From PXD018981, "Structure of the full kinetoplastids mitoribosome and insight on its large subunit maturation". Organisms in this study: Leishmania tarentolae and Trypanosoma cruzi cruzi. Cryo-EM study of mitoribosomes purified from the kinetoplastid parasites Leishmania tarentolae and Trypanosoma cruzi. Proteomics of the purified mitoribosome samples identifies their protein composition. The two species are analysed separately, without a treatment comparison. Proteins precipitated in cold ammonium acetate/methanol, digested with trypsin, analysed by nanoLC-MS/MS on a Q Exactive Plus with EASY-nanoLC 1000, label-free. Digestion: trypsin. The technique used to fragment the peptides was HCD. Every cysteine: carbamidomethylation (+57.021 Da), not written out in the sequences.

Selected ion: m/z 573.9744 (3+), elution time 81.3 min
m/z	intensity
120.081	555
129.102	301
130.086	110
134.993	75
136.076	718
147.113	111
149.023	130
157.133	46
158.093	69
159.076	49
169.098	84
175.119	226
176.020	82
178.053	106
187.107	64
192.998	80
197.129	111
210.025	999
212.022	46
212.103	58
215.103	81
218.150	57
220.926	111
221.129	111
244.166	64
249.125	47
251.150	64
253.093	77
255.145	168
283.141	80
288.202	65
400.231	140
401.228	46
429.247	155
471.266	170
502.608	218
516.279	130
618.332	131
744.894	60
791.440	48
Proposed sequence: VDPARRPYFFAGAPR
Est. probability: 0.90
Mods: none | Formula: C80H118N24O19 | Theoretical neutral mass: 1718.9005 Da | Bond coverage: 5 of 14 | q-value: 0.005 | Protein match: Uncharacterized protein (LtaPh_3510900, A0A640KU04) | Protein positions: 181-195 | Observed mass: 1718.901 Da
What each peak is: 120.081 is imm. F | 136.076 is imm. Y | 158.093 is y1-NH3 | 175.119 is y1 | 187.107 is a2 | 215.103 is b2 | 255.145 is y2-NH3 | 400.231 is y4 | 471.266 is y5 | 502.608 is y13+++ | 618.332 is y6 | 744.894 is y13-NH3++